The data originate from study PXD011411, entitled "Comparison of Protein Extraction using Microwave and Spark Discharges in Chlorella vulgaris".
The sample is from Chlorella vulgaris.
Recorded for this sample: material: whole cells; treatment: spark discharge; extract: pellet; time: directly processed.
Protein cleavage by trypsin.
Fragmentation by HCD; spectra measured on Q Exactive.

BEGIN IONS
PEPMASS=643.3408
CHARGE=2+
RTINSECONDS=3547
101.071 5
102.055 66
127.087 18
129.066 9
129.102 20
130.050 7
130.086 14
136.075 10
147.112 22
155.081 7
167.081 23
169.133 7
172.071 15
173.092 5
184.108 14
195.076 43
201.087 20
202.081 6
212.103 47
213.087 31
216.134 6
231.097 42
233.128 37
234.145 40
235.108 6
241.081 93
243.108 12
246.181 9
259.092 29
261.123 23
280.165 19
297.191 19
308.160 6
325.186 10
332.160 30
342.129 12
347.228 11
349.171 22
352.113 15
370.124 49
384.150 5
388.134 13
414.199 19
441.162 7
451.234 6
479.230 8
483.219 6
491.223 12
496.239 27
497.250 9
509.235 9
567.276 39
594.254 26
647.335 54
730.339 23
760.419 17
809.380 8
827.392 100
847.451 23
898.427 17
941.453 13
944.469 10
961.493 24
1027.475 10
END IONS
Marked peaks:
y_1: 147.112
y_2: 246.181
y_3: 347.228
y_6: 647.335
y_7: 760.419
y_8: 847.451
y_9: 961.493
b_1: 155.081
b_2: 212.103
b_3: 325.186
y_1-H2O: 129.102
y_1-NH3: 130.086
y_9-NH3: 944.469
b_2-NH3: 195.076
b_3-NH3: 308.160
b_5-NH3: 509.235
a_1: 127.087
a_2: 184.108
a_3: 297.191
internal IGNE: 414.199
Q immonium: 101.071
E immonium: 102.055
Proposed peptide: (+26.02)-QGLNSIGNETVK
Certainty: 85%
Other candidates: n/a
Calculated mass: 1284.6674 Da
Matched intensity: 34%
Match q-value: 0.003
Species: Chlorella vulgaris
Order not shown by the fragments: G7-E9